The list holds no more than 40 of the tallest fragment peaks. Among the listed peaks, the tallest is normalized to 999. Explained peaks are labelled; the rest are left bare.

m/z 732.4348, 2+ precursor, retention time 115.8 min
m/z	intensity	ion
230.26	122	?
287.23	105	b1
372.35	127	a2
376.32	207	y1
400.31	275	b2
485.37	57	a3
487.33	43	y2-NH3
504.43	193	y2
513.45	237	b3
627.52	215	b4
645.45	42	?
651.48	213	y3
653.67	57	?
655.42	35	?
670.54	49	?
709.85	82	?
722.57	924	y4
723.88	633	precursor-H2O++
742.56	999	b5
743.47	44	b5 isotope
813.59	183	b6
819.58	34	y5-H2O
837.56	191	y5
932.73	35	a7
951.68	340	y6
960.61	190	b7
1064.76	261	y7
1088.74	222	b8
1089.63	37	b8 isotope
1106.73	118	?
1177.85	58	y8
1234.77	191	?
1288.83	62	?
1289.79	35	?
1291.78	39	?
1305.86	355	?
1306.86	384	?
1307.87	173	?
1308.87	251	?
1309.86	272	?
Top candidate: [+229.1629]-GLLNDAFQK[+229.1629] [firm, 99%]
PTMs: a TMT 6/10/11-plex tag on the N-terminus and a TMT 6/10/11-plex tag on K9
Formula: C61[13C]8H112N14[15N]2O18
Intensity explained: 72%
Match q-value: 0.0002
Neutral mass: 1462.855 Da

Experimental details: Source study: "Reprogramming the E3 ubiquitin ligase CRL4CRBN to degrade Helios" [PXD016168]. Organism(s): Homo sapiens. Recorded for this sample: run type: fraction series; strain: Jurkat; material: cells; health: T-cell acute lymphoblastic leukemia cell line; time: 4 hours; tmt channels: vehicle (DMSO) x3, ALV1 1 µM, ALV2 1 µM; fraction: 18. Proteolysis was carried out with trypsin. Mass spectrometer: Orbitrap Fusion Lumos. Fragmentation method: CID. Fragment tolerance: 0.5 m/z.